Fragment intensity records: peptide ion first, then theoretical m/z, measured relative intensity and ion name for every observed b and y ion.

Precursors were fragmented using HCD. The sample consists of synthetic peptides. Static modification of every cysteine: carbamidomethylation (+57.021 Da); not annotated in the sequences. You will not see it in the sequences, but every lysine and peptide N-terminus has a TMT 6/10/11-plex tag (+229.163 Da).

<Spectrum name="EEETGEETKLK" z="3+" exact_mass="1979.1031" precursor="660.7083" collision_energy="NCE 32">
<peaks>
  <Peak mz="359.213" intensity="32" label="b1"/>
  <Peak mz="376.276" intensity="57" label="y1"/>
  <Peak mz="423.812" intensity="13" label="y3²⁺"/>
  <Peak mz="474.336" intensity="100" label="y4²⁺"/>
  <Peak mz="488.255" intensity="26" label="b2"/>
  <Peak mz="489.360" intensity="27" label="y2"/>
  <Peak mz="538.858" intensity="58" label="y5²⁺"/>
  <Peak mz="603.379" intensity="11" label="y6²⁺"/>
  <Peak mz="617.298" intensity="35" label="b3"/>
  <Peak mz="631.890" intensity="25" label="y7²⁺"/>
  <Peak mz="682.414" intensity="48" label="y8²⁺"/>
  <Peak mz="718.346" intensity="10" label="b4"/>
  <Peak mz="746.383" intensity="30" label="b9²⁺"/>
  <Peak mz="746.935" intensity="36" label="y9²⁺"/>
  <Peak mz="775.367" intensity="4" label="b5"/>
  <Peak mz="802.925" intensity="24" label="b10²⁺"/>
  <Peak mz="811.456" intensity="31" label="y10²⁺"/>
  <Peak mz="904.410" intensity="17" label="b6"/>
  <Peak mz="1033.452" intensity="12" label="b7"/>
</peaks>
</Spectrum>

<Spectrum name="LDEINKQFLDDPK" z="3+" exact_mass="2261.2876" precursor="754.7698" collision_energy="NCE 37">
<peaks>
  <Peak mz="343.254" intensity="5" label="b1"/>
  <Peak mz="376.276" intensity="8" label="y1"/>
  <Peak mz="458.281" intensity="13" label="b2"/>
  <Peak mz="473.328" intensity="100" label="y2"/>
  <Peak mz="586.358" intensity="5" label="b6²⁺"/>
  <Peak mz="587.324" intensity="8" label="b3"/>
  <Peak mz="588.355" intensity="9" label="y3"/>
  <Peak mz="650.387" intensity="12" label="b7²⁺"/>
  <Peak mz="700.408" intensity="4" label="b4"/>
  <Peak mz="703.382" intensity="3" label="y4"/>
  <Peak mz="723.922" intensity="8" label="b8²⁺"/>
  <Peak mz="724.929" intensity="2" label="y8²⁺"/>
  <Peak mz="780.464" intensity="4" label="b9²⁺"/>
  <Peak mz="781.951" intensity="2" label="y9²⁺"/>
  <Peak mz="814.451" intensity="3" label="b5"/>
  <Peak mz="816.466" intensity="3" label="y5"/>
  <Peak mz="837.977" intensity="16" label="b10²⁺"/>
  <Peak mz="838.493" intensity="12" label="y10²⁺"/>
  <Peak mz="895.490" intensity="44" label="b11²⁺"/>
  <Peak mz="903.014" intensity="3" label="y11²⁺"/>
  <Peak mz="960.528" intensity="2" label="y12²⁺"/>
  <Peak mz="963.535" intensity="3" label="y6"/>
  <Peak mz="1091.593" intensity="2" label="y7"/>
  <Peak mz="1789.974" intensity="2" label="b11"/>
</peaks>
</Spectrum>

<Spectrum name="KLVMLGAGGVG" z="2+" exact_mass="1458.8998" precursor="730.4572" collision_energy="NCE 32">
<peaks>
  <Peak mz="175.108" intensity="5" label="y2"/>
  <Peak mz="232.129" intensity="1" label="y3"/>
  <Peak mz="289.151" intensity="2" label="y4"/>
  <Peak mz="417.209" intensity="2" label="y6"/>
  <Peak mz="522.356" intensity="28" label="b5²⁺"/>
  <Peak mz="530.293" intensity="1" label="y7"/>
  <Peak mz="550.867" intensity="46" label="b6²⁺"/>
  <Peak mz="586.385" intensity="39" label="b7²⁺"/>
  <Peak mz="587.428" intensity="6" label="b1"/>
  <Peak mz="614.896" intensity="47" label="b8²⁺"/>
  <Peak mz="643.407" intensity="100" label="b9²⁺"/>
  <Peak mz="692.941" intensity="23" label="b10²⁺"/>
  <Peak mz="700.512" intensity="5" label="b2"/>
  <Peak mz="799.581" intensity="8" label="b3"/>
  <Peak mz="930.621" intensity="8" label="b4"/>
  <Peak mz="1043.705" intensity="5" label="b5"/>
  <Peak mz="1100.727" intensity="4" label="b6"/>
  <Peak mz="1171.764" intensity="2" label="b7"/>
  <Peak mz="1228.785" intensity="2" label="b8"/>
  <Peak mz="1285.807" intensity="3" label="b9"/>
</peaks>
</Spectrum>

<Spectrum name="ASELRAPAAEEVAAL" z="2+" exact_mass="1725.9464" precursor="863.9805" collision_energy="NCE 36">
<peaks>
  <Peak mz="132.102" intensity="5" label="y1"/>
  <Peak mz="203.139" intensity="7" label="y2"/>
  <Peak mz="274.176" intensity="1" label="y3"/>
  <Peak mz="301.207" intensity="5" label="b1"/>
  <Peak mz="388.239" intensity="2" label="b2"/>
  <Peak mz="513.301" intensity="2" label="b8²⁺"/>
  <Peak mz="517.282" intensity="8" label="b3"/>
  <Peak mz="548.819" intensity="4" label="b9²⁺"/>
  <Peak mz="613.341" intensity="20" label="b10²⁺"/>
  <Peak mz="630.366" intensity="2" label="b4"/>
  <Peak mz="677.862" intensity="100" label="b11²⁺"/>
  <Peak mz="727.396" intensity="53" label="b12²⁺"/>
  <Peak mz="762.915" intensity="57" label="b13²⁺"/>
  <Peak mz="786.467" intensity="3" label="b5"/>
  <Peak mz="798.433" intensity="19" label="b14²⁺"/>
  <Peak mz="857.504" intensity="1" label="b6"/>
  <Peak mz="1096.631" intensity="1" label="b9"/>
  <Peak mz="1097.595" intensity="1" label="y11"/>
  <Peak mz="1210.679" intensity="3" label="y12"/>
  <Peak mz="1225.674" intensity="3" label="b10"/>
  <Peak mz="1339.722" intensity="1" label="y13"/>
  <Peak mz="1354.716" intensity="7" label="b11"/>
  <Peak mz="1426.754" intensity="3" label="y14"/>
  <Peak mz="1453.785" intensity="1" label="b12"/>
</peaks>
</Spectrum>

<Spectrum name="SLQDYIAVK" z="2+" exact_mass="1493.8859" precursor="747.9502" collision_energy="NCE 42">
<peaks>
  <Peak mz="317.202" intensity="57" label="b1"/>
  <Peak mz="376.276" intensity="57" label="y1"/>
  <Peak mz="430.286" intensity="27" label="b2"/>
  <Peak mz="475.344" intensity="29" label="y2"/>
  <Peak mz="546.381" intensity="39" label="y3"/>
  <Peak mz="558.345" intensity="18" label="b3"/>
  <Peak mz="659.465" intensity="13" label="y4"/>
  <Peak mz="673.372" intensity="100" label="b4"/>
  <Peak mz="822.529" intensity="13" label="y5"/>
  <Peak mz="836.435" intensity="39" label="b5"/>
  <Peak mz="937.556" intensity="5" label="y6"/>
  <Peak mz="949.519" intensity="18" label="b6"/>
  <Peak mz="1020.556" intensity="14" label="b7"/>
  <Peak mz="1065.614" intensity="3" label="y7"/>
  <Peak mz="1119.625" intensity="3" label="b8"/>
  <Peak mz="1178.698" intensity="1" label="y8"/>
</peaks>
</Spectrum>

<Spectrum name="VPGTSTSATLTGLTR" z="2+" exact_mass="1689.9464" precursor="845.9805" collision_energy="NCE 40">
<peaks>
  <Peak mz="175.119" intensity="43" label="y1"/>
  <Peak mz="276.167" intensity="7" label="y2"/>
  <Peak mz="329.239" intensity="100" label="b1"/>
  <Peak mz="389.251" intensity="4" label="y3"/>
  <Peak mz="426.291" intensity="1" label="b2"/>
  <Peak mz="446.272" intensity="14" label="y4"/>
  <Peak mz="483.313" intensity="4" label="b3"/>
  <Peak mz="547.320" intensity="10" label="y5"/>
  <Peak mz="584.361" intensity="5" label="b4"/>
  <Peak mz="660.404" intensity="10" label="y6"/>
  <Peak mz="671.393" intensity="6" label="b5"/>
  <Peak mz="761.452" intensity="9" label="y7"/>
  <Peak mz="772.440" intensity="5" label="b6"/>
  <Peak mz="832.489" intensity="11" label="y8"/>
  <Peak mz="859.472" intensity="6" label="b7"/>
  <Peak mz="919.521" intensity="18" label="y9"/>
  <Peak mz="930.509" intensity="5" label="b8"/>
  <Peak mz="1020.568" intensity="10" label="y10"/>
  <Peak mz="1031.557" intensity="5" label="b9"/>
  <Peak mz="1107.600" intensity="11" label="y11"/>
  <Peak mz="1144.641" intensity="2" label="b10"/>
  <Peak mz="1208.648" intensity="5" label="y12"/>
  <Peak mz="1265.670" intensity="14" label="y13"/>
  <Peak mz="1362.722" intensity="80" label="y14"/>
</peaks>
</Spectrum>

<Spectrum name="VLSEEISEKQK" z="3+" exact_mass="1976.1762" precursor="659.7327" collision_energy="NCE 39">
<peaks>
  <Peak mz="329.239" intensity="64" label="b1"/>
  <Peak mz="376.276" intensity="29" label="y1"/>
  <Peak mz="431.300" intensity="22" label="y3²⁺"/>
  <Peak mz="442.323" intensity="27" label="b2"/>
  <Peak mz="495.821" intensity="8" label="y4²⁺"/>
  <Peak mz="504.334" intensity="20" label="y2"/>
  <Peak mz="529.355" intensity="11" label="b3"/>
  <Peak mz="539.337" intensity="17" label="y5²⁺"/>
  <Peak mz="595.879" intensity="15" label="y6²⁺"/>
  <Peak mz="658.397" intensity="18" label="b4"/>
  <Peak mz="660.400" intensity="100" label="y7²⁺"/>
  <Peak mz="724.922" intensity="6" label="y8²⁺"/>
  <Peak mz="737.432" intensity="7" label="b9²⁺"/>
  <Peak mz="768.438" intensity="20" label="y9²⁺"/>
  <Peak mz="787.440" intensity="31" label="b5"/>
  <Peak mz="801.461" intensity="6" label="b10²⁺"/>
  <Peak mz="824.980" intensity="30" label="y10²⁺"/>
  <Peak mz="861.592" intensity="5" label="y3"/>
  <Peak mz="900.524" intensity="10" label="b6"/>
  <Peak mz="987.556" intensity="4" label="b7"/>
  <Peak mz="990.635" intensity="2" label="y4"/>
  <Peak mz="1077.667" intensity="8" label="y5"/>
  <Peak mz="1116.599" intensity="4" label="b8"/>
  <Peak mz="1190.751" intensity="2" label="y6"/>
</peaks>
</Spectrum>

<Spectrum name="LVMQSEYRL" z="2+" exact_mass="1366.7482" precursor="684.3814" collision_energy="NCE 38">
<peaks>
  <Peak mz="132.102" intensity="3" label="y1"/>
  <Peak mz="288.203" intensity="10" label="y2"/>
  <Peak mz="343.254" intensity="100" label="b1"/>
  <Peak mz="442.323" intensity="64" label="b2"/>
  <Peak mz="451.266" intensity="79" label="y3"/>
  <Peak mz="573.363" intensity="33" label="b3"/>
  <Peak mz="580.309" intensity="3" label="y4"/>
  <Peak mz="618.834" intensity="18" label="b8²⁺"/>
  <Peak mz="667.341" intensity="7" label="y5"/>
  <Peak mz="701.422" intensity="25" label="b4"/>
  <Peak mz="788.454" intensity="16" label="b5"/>
  <Peak mz="795.400" intensity="6" label="y6"/>
  <Peak mz="917.496" intensity="34" label="b6"/>
  <Peak mz="926.440" intensity="16" label="y7"/>
  <Peak mz="1025.508" intensity="24" label="y8"/>
  <Peak mz="1080.560" intensity="6" label="b7"/>
</peaks>
</Spectrum>

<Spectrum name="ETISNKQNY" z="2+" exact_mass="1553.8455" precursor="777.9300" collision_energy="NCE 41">
<peaks>
  <Peak mz="182.081" intensity="8" label="y1"/>
  <Peak mz="359.213" intensity="93" label="b1"/>
  <Peak mz="460.260" intensity="100" label="b2"/>
  <Peak mz="566.342" intensity="21" label="b6²⁺"/>
  <Peak mz="573.345" intensity="48" label="b3"/>
  <Peak mz="630.372" intensity="13" label="b7²⁺"/>
  <Peak mz="660.377" intensity="35" label="b4"/>
  <Peak mz="687.393" intensity="11" label="b8²⁺"/>
  <Peak mz="774.419" intensity="31" label="b5"/>
  <Peak mz="781.441" intensity="23" label="y4"/>
  <Peak mz="895.484" intensity="25" label="y5"/>
  <Peak mz="982.516" intensity="46" label="y6"/>
  <Peak mz="1095.600" intensity="11" label="y7"/>
  <Peak mz="1196.647" intensity="26" label="y8"/>
</peaks>
</Spectrum>